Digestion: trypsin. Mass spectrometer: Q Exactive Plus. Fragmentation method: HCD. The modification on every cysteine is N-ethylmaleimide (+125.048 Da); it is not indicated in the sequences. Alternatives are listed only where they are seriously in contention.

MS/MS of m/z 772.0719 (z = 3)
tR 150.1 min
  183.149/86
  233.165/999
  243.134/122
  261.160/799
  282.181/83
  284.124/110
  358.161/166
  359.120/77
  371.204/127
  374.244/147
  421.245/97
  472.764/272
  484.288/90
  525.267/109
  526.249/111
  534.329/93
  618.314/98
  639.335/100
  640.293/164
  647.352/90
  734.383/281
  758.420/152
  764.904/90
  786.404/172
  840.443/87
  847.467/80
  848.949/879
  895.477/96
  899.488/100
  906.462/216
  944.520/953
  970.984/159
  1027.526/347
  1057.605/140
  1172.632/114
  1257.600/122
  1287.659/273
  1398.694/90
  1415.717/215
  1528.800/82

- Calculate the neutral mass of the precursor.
  The calculation (m/z − 1.00728) × 3 returns 2313.194 Da.

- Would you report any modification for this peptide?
  No modification to report.

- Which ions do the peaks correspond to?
    233.165 a2
  944.520 y8
  848.949 y15 2+
  261.160 b2
  734.383 y6
  1287.659 y11
  472.764 y8 2+
  906.462 y16 2+
  1415.717 y12
  786.404 b7
  358.161 int(LED)
  640.293 int(PALQDD)
  970.984 y17 2+
  374.244 b3
  1057.605 y9
  371.204 y3
  243.134 int(LE)
  1257.600 b11
  1172.632 y10
  284.124 int(DPA)
  525.267 int(PALQD)
  899.488 b8
  618.314 b5
  484.288 y4
  647.352 y5
  1398.694 y12-NH3
  764.904 y13 2+
  840.443 y15-NH3 2+
  282.181 int(PAL)
  1528.800 y13
  847.467 y7
  359.120 int(QDD)

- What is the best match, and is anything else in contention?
  LFLEDPALQDDLPISYLSHK [99%]